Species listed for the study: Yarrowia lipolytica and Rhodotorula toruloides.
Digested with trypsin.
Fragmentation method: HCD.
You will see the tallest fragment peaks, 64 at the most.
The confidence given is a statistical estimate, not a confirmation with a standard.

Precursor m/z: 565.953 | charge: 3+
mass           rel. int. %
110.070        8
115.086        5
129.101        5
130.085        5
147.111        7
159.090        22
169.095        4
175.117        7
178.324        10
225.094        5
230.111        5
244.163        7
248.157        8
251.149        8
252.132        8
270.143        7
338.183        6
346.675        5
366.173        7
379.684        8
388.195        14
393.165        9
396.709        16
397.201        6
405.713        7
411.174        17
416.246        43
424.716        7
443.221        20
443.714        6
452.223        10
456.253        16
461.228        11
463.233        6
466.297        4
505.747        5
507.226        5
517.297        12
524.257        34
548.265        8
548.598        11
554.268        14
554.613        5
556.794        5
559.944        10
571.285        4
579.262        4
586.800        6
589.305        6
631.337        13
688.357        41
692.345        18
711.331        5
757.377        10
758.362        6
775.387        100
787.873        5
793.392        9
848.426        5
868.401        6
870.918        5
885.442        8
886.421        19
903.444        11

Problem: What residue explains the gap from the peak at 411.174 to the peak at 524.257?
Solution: Taking the difference yields 113.083, in agreement with leucine or isoleucine (L/I), residue mass 113.084.

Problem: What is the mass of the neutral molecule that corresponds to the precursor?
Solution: 1694.837 Da, from (m/z − 1.00728) × 3.

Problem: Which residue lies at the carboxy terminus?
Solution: K = lysine.

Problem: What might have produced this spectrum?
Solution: WSHLPATQSGNTPATK
Conf.: high

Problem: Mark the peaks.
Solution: 110.070 (H immonium) | 129.101 (y1-18) | 130.085 (y1-17) | 147.111 (y1) | 159.090 (W immonium) | 169.095 (int PA) | 225.094 (int SH) | 230.111 (int TQ) | 248.157 (y2) | 251.149 (int HL) | 252.132 (int PAT-18) | 270.143 (int PAT) | 346.675 (b6(2+)) | 379.684 (y8-17(2+)) | 388.195 (y8(2+)) | 393.165 (b3-18) | 397.201 (b7(2+)) | 411.174 (b3) | 416.246 (y4) | 443.221 (y9-18(2+)) | 443.714 (y9-17(2+)) | 452.223 (y9(2+)) | 461.228 (b8(2+)) | 517.297 (y5) | 524.257 (b4) | 559.944 (precursor-18(3+)) | 586.800 (y12(2+)) | 631.337 (y6) | 688.357 (y7) | 692.345 (b6) | 757.377 (y8-18) | 758.362 (y8-17) | 775.387 (y8) | 793.392 (b7) | 885.442 (y9-18) | 886.421 (y9-17) | 903.444 (y9)

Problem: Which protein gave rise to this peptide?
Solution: Calcium-activated chloride channel-domain containing protein (FGENESH: predicted gene_16.51, A0A0K3CNF5, Rhodotorula toruloides), residues 189 to 204.